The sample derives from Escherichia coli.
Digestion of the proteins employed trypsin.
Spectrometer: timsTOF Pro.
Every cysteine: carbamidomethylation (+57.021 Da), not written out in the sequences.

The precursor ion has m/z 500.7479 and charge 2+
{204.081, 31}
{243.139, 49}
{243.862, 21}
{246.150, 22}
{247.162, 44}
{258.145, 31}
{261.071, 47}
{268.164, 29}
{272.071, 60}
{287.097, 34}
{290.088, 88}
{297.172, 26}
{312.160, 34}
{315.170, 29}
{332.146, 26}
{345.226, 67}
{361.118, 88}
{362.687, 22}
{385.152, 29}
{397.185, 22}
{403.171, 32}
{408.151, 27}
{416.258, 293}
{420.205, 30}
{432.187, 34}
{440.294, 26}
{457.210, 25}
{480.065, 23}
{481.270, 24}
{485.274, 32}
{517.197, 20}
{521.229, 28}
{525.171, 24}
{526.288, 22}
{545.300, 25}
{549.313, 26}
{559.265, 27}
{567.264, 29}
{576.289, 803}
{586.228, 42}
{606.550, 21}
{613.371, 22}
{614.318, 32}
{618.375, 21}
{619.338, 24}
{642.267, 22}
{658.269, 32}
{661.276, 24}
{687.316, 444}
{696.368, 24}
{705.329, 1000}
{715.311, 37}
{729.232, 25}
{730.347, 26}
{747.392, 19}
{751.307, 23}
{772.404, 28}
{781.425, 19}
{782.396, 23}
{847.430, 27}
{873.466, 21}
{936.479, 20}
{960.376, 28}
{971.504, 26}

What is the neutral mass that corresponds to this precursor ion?
Multiplying (m/z − 1.00728) by 2 gives a neutral mass of 999.481 Da.

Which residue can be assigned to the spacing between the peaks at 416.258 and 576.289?
For a gap of 160.031, the match is cysteine (C) with carbamidomethylation, with residue mass 160.031.

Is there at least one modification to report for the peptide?
Yes, this peptide carries cyclisation to pyroglutamate on the N-terminus.

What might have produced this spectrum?
[Gln->pyro-Glu]-QAIECAVAR
Assignment confidence: almost certain, 99%
Runners-up: n/a

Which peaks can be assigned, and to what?
y6: 705.329
y5: 576.289
y6-H2O: 687.316
y4: 416.258
internal ECA: 361.118
y3: 345.226
a3: 268.164
y5-NH3: 559.265

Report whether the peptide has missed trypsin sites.
No site was missed.

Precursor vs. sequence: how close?
Calculated m/z 500.7477 implies an error of +0.5 ppm.

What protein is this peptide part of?
Uncharacterized HTH-type transcriptional regulator YdfH (ydfH, P0ACM3), residues 91 to 99.